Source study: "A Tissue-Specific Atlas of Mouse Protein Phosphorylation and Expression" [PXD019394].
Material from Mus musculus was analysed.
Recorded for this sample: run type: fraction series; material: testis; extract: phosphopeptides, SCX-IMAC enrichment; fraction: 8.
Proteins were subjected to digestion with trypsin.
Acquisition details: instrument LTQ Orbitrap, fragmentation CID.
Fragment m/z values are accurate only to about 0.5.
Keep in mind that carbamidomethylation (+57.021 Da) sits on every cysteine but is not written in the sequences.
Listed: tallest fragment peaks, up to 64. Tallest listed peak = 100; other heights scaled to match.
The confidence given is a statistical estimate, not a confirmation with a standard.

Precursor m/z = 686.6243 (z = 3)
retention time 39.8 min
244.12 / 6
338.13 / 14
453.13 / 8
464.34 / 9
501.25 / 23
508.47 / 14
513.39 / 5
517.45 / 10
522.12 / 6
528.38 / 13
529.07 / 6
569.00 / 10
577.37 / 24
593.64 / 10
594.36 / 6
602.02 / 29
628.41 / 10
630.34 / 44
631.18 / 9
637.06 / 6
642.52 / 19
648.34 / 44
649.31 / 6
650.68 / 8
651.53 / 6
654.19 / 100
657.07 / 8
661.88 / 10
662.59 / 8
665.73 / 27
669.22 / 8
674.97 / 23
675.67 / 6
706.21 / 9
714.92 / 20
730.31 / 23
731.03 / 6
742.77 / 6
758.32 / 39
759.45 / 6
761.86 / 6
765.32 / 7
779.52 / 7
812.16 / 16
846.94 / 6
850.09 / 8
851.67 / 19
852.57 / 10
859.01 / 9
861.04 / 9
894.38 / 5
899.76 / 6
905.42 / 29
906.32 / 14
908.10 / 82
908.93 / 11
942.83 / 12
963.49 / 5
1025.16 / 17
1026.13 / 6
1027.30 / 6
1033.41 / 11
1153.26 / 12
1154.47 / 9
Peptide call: NELRDS[Phospho]TEQFQEYYR 85%; else NELRDST[Phospho]EQFQEYYR 10%
These differ only in where the modification sits.
Modifications: phosphorylation on S6 | Chemical formula: C85H125N24O34P | Monoisotopic mass: 2056.8528 Da | Precursor error: -0.8 ppm | Protein match: WD repeat-containing protein 47 (Wdr47, Q8CGF6) | Measured neutral mass: 2056.851 Da | Stretches of unproven order: N1-E2, L3-D5, S6-E8
Ions assigned, assuming the first:
  338.13 y2
  501.25 y3
  630.34 y4
  758.32 y5
  905.42 y6
  453.13 y6^2
  1033.41 y7
  517.45 y7^2
  908.10 y13^2
  244.12 b2
  628.41 b5
  577.37 b9^2
  650.68 b10^2
  714.92 b11^2
  779.52 b12^2
  861.04 b13^2
  942.83 b14^2
  859.01 y13-H3PO4^2
  963.49 y14-H2O^2
  464.34 b8-H3PO4^2
  528.38 b9-H3PO4^2
  602.02 b10-H3PO4^2
  665.73 b11-H3PO4^2
  730.31 b12-H3PO4^2
  812.16 b13-H3PO4^2
  851.67 y12^2 or b13-H2O^2
  654.19 p-H3PO4^3
  631.18 y4 iso1
  759.45 y5 iso1
  906.32 y6 iso1